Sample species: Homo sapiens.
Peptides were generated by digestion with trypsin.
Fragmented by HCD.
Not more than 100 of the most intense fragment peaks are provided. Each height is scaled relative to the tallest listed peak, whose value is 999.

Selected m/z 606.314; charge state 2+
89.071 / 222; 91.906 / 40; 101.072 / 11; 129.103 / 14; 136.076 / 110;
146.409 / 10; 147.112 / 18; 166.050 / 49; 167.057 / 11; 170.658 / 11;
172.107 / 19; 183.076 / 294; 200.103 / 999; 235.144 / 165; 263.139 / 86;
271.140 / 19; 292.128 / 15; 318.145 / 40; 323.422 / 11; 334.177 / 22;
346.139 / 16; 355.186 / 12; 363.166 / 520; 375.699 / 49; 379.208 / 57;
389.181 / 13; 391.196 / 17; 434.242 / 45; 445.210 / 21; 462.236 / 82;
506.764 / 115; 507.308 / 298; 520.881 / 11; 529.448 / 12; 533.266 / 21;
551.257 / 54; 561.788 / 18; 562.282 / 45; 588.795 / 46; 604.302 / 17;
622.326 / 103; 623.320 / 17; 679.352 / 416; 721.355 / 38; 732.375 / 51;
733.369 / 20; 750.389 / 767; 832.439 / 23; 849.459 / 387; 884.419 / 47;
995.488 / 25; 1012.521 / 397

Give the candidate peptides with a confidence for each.
AQYVAGN(+0.98)GFRK (very strong, 99%)

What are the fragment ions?
101.072 is immonium Q; 129.103 is y1-H2O; 136.076 is immonium Y; 147.112 is y1; 172.107 is a2; 183.076 is b2-NH3; 200.103 is b2; 235.144 is internal YV-CO; 263.139 is internal YV; 292.128 is internal QY; 334.177 is internal YVA; 346.139 is b3-NH3; 363.166 is b3; 375.699 is y7++; 391.196 is internal QYV; 434.242 is a4; 445.210 is b4-NH3; 462.236 is b4; 506.764 is y9++; 507.308 is y4; 533.266 is b5; 562.282 is y10-NH3++; 622.326 is y5; 679.352 is y6; 733.369 is y7-NH3; 750.389 is y7; 832.439 is y8-NH3; 849.459 is y8; 995.488 is y9-NH3; 1012.521 is y9

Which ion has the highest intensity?
The ion b2 gives the peak at m/z 200.103; it corresponds to the first 2 residues (AQ), charge 1+.

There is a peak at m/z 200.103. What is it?
m/z 200.103: b2, the first 2 residues (AQ), charge 1+.

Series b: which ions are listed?
b2, b3, b4 and b5.

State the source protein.
Anaphase-promoting complex subunit 4 (ANAPC4, Q9UJX5), residues 719 to 729.